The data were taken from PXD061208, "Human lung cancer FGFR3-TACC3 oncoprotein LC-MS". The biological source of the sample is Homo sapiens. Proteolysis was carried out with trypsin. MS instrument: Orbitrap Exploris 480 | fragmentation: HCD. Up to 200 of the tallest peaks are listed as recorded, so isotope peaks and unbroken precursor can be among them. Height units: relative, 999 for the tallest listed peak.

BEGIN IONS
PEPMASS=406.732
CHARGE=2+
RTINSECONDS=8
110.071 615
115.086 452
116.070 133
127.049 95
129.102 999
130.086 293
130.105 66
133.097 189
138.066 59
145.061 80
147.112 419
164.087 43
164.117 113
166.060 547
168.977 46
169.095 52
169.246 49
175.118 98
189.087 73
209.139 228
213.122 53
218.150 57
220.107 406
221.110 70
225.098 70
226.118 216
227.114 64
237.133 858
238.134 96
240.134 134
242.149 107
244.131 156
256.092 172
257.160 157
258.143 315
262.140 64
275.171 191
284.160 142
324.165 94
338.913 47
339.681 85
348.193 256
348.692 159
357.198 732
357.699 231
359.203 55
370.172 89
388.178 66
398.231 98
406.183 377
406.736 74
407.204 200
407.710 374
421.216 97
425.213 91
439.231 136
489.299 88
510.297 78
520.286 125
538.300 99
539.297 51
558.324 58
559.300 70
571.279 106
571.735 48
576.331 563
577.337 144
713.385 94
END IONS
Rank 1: VHSTIQK
Confidence: 0.99
Modified residues: none | Calculated monoisotopic mass: 811.4552 Da | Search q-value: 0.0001 | Protein: S1 RNA-binding domain-containing protein 1 (SRBD1, Q8N5C6) | Observed mass: 811.449 Da
Marked peaks: imm H (110.071) | y1-H2O (129.102) | y1-NH3 (130.086) | y1-H2O 13C (130.105) | y1 (147.112) | int(ST) (189.087) | a2 (209.139) | int(HS) (225.098) | b2 (237.133) | b2 13C (238.134) | int(IQ) (242.149) | y2-H2O (257.160) | y2-NH3 (258.143) | y2 (275.171) | b3 (324.165) | y6-H2O²⁺ (348.193) | y6-H2O²⁺ 13C (348.692) | y6²⁺ (357.198) | y6²⁺ 13C (357.699) | parent²⁺ (406.736) | b4 (425.213) | int(HSTI) (439.231) | y4 (489.299) | a5 (510.297) | b5-H2O (520.286) | b5 (538.300) | y5-H2O (558.324) | y5-NH3 (559.300) | y5 (576.331) | y5 13C (577.337) | y6 (713.385)